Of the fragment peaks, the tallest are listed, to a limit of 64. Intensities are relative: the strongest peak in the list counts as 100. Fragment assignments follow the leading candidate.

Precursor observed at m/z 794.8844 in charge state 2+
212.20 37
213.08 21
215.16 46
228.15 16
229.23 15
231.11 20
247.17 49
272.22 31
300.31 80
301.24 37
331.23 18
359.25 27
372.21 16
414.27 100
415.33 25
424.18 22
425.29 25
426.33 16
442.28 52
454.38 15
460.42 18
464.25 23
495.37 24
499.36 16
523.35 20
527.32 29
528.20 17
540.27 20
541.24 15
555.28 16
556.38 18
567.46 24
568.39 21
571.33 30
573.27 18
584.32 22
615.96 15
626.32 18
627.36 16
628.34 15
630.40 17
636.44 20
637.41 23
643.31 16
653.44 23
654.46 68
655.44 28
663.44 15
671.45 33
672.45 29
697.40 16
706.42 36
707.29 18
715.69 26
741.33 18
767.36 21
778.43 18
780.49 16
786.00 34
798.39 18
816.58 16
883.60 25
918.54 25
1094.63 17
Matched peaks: y2 247.17 | a2 272.22 | b2 300.31 | b3 414.27 | b3 M+1 415.33 | y4 495.37 | a4 499.36 | b4 527.32 | a5 556.38 | b5-NH3 567.46 | b5 584.32 | b6-H2O 653.44 | b6-NH3 654.46 | b6-NH3 M+1 655.44 | b6 671.45 | y6 706.42 | y6 M+1 707.29 | p-H2O++ 786.00 | b8 883.60 | y8 918.54 | b10 1094.63
Candidate: IWNLGSPDPNFTLD
Conf.: 99%
Other possibilities: none in contention
Modifications: none; Formula: C73H105N17O23; Calculated mass: 1587.7569 Da; Explained intensity: 44%; Bond coverage: 8 of 13; Neutral mass: 1587.754 Da

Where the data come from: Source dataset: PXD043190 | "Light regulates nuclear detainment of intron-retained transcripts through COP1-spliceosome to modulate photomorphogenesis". Material from Arabidopsis thaliana was analysed. Protease for the digest: trypsin. Instrument used: Orbitrap Fusion. Fragmentation used: HCD. Low-resolution MS/MS; allow 0.5 m/z on fragment masses.